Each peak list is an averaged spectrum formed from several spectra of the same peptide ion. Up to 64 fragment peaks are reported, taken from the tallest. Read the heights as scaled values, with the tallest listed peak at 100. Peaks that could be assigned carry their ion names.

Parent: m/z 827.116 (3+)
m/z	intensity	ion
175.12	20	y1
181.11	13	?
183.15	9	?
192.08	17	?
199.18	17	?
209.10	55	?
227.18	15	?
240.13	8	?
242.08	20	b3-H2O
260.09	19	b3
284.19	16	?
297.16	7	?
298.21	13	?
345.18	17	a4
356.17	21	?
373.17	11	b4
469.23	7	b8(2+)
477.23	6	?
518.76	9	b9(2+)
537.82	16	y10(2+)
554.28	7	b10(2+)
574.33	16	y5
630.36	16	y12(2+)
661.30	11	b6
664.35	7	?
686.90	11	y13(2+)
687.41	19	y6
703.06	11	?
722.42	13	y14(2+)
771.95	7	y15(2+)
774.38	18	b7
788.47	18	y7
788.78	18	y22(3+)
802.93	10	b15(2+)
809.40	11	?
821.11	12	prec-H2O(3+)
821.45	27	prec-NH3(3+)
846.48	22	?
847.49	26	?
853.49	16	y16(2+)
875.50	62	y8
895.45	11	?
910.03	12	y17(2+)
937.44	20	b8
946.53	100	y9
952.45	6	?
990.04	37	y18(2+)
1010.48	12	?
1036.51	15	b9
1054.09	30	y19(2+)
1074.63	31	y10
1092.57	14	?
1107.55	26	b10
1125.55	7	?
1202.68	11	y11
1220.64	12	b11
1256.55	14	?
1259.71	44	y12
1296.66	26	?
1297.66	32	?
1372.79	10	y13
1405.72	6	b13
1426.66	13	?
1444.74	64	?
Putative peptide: DSGIKC[Carbamidomethyl]IYVAIGQKASTISNVVR
Match probability: 99%
Competing matches: n/a
Molecular formula: C107H183N31O34S
Theoretical neutral mass: 2478.3264 Da
Bond coverage: 18 of 22
Protein's organism: Escherichia coli

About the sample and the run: The sample was sourced from Escherichia coli. Fragmented by HCD.